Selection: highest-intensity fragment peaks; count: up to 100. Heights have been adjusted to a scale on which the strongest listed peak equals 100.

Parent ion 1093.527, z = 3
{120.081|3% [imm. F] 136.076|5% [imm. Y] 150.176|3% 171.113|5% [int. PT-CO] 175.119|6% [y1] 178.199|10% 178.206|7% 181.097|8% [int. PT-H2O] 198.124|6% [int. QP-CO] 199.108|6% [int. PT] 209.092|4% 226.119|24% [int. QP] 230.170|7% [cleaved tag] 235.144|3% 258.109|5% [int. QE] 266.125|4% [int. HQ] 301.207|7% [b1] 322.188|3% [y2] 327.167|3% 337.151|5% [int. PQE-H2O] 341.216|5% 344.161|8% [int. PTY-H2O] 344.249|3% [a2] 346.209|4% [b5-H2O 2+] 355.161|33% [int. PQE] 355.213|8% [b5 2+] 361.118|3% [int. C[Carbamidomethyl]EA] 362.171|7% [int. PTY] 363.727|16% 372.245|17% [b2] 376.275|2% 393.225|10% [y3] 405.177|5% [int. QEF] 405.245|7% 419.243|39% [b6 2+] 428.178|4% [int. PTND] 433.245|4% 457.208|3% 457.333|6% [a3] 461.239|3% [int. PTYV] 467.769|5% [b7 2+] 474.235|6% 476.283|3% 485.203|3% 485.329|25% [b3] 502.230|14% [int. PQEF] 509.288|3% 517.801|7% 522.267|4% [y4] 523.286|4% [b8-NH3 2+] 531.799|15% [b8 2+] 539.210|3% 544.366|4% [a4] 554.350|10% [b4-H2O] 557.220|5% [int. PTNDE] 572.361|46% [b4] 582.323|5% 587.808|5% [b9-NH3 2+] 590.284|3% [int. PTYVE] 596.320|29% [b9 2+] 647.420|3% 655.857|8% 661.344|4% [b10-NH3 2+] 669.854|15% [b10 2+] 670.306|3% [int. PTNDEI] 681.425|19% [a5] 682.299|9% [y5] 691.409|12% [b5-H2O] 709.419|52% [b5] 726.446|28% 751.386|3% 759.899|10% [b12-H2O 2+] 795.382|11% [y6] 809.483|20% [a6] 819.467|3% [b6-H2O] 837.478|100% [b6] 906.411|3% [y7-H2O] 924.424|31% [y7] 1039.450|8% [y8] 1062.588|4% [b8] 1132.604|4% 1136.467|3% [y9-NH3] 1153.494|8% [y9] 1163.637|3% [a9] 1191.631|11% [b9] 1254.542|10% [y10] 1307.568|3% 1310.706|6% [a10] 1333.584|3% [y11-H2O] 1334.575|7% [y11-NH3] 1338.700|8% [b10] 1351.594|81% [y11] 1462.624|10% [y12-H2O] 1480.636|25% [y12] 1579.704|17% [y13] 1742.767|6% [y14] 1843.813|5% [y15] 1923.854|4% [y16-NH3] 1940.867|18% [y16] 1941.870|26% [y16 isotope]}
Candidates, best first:
1. [TMT6plex]-AALSHQPQEFPTYVEPTNDEIC[Carbamidomethyl]EAFR (confident)
PTMs: a TMT 6/10/11-plex tag on the N-terminus and carbamidomethylation on C22
Bonds covered: 25 of 25
Species: Mus musculus
Observed mass: 3277.559 Da
Specificity: one end was not made by the enzyme
Stretches of unproven order: none

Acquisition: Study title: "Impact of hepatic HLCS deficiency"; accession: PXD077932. Organism(s): Mus musculus. Experimental condition: run type: fraction series; material: liver; genotype: Hlcs floxed; time: 24 h fasted; tmt mix: eGFP-injected control and iCre-injected Hlcs liver knockout; fraction: 17. Protein cleavage by trypsin. Spectra were recorded on Orbitrap Fusion Lumos using HCD fragmentation.